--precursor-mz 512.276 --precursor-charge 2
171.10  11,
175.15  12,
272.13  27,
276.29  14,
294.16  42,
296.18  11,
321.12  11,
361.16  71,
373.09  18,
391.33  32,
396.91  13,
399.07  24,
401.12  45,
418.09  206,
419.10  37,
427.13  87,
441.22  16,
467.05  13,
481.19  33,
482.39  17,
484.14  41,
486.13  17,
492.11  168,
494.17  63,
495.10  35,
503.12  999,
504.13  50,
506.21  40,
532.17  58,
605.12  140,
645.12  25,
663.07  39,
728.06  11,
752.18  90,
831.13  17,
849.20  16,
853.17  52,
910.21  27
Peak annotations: {"361.16": "y2", "492.11": "y3", "605.12": "y4", "752.18": "y5", "853.17": "y6", "427.13": "y6++", "910.21": "y7", "272.13": "b3", "532.17": "b5", "663.07": "b6", "418.09": "y6-H2O++", "401.12": "b4-H2O", "645.12": "b6-H2O", "503.12": "parent-H2O++"}
Ranking:
#1 LGTFIMWR 99%
PTMs: none | Elemental formula: C49H74N12O10S | Monoisotopic mass: 1022.5372 Da | Intensity explained: 77% | Bonds covered: 6 of 7 | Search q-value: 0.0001 | Neutral mass: 1022.537 Da | Stretches of unproven order: W7-R8

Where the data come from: Enzyme: trypsin. Instrument = Orbitrap Fusion Lumos; fragmentation = CID. Low-resolution MS/MS; allow 0.5 m/z on fragment masses.